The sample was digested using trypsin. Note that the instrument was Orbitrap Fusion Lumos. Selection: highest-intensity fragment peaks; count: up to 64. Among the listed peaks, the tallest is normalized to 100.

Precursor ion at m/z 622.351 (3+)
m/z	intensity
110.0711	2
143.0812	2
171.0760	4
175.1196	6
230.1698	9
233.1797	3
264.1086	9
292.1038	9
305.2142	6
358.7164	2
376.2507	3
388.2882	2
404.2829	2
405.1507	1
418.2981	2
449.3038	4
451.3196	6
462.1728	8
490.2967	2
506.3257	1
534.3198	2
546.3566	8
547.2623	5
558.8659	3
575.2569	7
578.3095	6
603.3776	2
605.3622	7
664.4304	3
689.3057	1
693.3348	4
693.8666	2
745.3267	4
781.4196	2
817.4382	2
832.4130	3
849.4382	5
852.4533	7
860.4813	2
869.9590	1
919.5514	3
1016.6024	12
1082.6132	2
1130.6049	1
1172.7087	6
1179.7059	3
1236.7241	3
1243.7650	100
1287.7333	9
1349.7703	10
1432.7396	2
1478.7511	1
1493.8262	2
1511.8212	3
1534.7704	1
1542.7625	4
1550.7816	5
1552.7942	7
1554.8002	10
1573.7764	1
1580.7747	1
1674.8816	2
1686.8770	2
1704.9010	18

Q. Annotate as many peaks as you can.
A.
* 451.32 = y1
* 664.43 = y4
* 919.55 = y7
* 1016.60 = y8
* 1172.71 = y9
* 1287.73 = y10
* 376.25 = b1
* 578.31 = b3
* 693.33 = b4
* 849.44 = b5
* 832.41 = b5-NH3
* 305.21 = intact tag

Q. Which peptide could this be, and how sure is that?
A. (+304.21)-ASN(+0.98)DRPPGTGGVK(+304.21)
Match confidence: very strong, 98%
Other candidates: -

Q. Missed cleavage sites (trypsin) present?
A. Missed cleavages: none.

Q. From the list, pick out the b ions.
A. b1, b3, b4 and b5.